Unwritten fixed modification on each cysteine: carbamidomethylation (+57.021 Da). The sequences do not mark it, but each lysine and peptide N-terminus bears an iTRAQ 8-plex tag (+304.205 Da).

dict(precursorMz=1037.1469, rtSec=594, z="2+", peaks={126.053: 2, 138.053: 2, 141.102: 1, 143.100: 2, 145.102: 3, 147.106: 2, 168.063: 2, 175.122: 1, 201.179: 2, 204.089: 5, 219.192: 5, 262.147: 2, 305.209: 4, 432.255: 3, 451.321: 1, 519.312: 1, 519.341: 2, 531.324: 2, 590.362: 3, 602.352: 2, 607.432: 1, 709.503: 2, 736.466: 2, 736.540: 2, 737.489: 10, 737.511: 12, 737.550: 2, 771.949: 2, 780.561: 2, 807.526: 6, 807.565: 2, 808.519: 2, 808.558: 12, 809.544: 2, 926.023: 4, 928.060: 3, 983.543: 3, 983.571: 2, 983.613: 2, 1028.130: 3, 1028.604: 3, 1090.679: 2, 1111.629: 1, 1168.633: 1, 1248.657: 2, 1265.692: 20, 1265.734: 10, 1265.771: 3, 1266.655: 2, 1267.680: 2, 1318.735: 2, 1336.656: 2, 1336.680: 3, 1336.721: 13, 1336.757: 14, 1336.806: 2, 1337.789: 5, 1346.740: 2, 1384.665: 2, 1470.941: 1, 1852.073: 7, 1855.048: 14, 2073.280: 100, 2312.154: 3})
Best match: KAPGGAPANVAVGISR, 99%
Chemical formula: C77[13C]14H157N27[15N]2O25
Theoretical neutral mass: 2072.2316 Da
Error: +23.0 ppm
Intensity explained: 25%
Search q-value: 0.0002
Neutral mass: 2072.279 Da
Order not fixed by the main ion series: G5-A6, P7-V10, G13-I14
Peak labels:
y14: 1265.692
y15: 1336.721
b2: 808.558
b1: 737.511
prec-17^2+: 1028.604
prec-18^2+: 1028.130
y4: 432.255
y15-18: 1318.735
a2: 780.561
y14-17: 1248.657
b6: 1090.679
y2: 262.147
y10: 983.571
b11^2+: 771.949
y5: 531.324
y6: 602.352
y12: 1111.629
y13: 1168.633
y1: 175.122

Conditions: The sample material stems from Arachis hypogaea. Sample details: run type: fraction series; material: shell; extract: high-pH reversed-phase peptide fraction; itraq channels: mixed treatment conditions. Proteolysis: trypsin. Measured on TripleTOF 5600.